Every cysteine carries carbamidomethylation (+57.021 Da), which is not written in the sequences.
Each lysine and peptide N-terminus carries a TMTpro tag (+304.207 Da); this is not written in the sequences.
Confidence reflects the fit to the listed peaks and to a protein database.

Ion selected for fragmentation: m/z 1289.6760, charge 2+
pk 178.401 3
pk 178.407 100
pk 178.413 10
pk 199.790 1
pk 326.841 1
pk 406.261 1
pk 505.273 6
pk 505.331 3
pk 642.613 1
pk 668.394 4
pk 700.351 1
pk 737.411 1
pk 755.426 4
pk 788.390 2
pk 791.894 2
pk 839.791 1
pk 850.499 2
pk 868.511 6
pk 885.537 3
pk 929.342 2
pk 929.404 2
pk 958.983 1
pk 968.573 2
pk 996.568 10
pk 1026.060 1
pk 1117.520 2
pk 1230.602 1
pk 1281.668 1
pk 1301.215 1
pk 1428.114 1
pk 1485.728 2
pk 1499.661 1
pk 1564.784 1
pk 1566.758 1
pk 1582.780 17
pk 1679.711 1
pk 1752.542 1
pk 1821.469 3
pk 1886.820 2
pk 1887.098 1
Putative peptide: TVYSLQPPSALSGGQPADTQTR
How sure: 0.99
Modified residues: only the fixed ones; Elemental formula: C105[13C]7H181N29[15N]2O38; Mass error: +0.6 ppm; Intensity explained: 32%; Bonds covered: 11 of 21; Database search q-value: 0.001; Order not shown by the fragments: P8-A10, S12-Q15, P16-D18, T19-R22
Explained peaks:
| m/z | ion |
|---|---|
| 406.261 | b1 |
| 505.273 | y4 |
| 505.331 | b2 |
| 668.394 | b3 |
| 737.411 | b4-18 |
| 755.426 | b4 |
| 788.390 | y7 |
| 791.894 | y16(2+) |
| 850.499 | b5-18 |
| 868.511 | b5 |
| 968.573 | a6 |
| 996.568 | b6 |
| 1117.520 | y11 |
| 1230.602 | y12 |
| 1485.728 | y15 |
| 1564.784 | y16-18 |
| 1582.780 | y16 |

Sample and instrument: The sample was taken from Homo sapiens. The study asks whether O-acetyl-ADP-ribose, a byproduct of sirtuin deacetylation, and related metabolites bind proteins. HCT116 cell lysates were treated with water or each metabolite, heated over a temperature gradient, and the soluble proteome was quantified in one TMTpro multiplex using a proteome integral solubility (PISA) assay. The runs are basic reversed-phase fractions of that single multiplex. Experimental condition: strain: HCT116; material: cell lysate; extract: soluble fraction after 48-58 °C heat gradient; multiplexed treatments: water control, O-acetyl-ADP-ribose, ADP-ribose, nicotinamide, NAD, AMP (1 mM each). The protease used was trypsin. Spectra were recorded on Orbitrap Fusion Lumos using HCD fragmentation.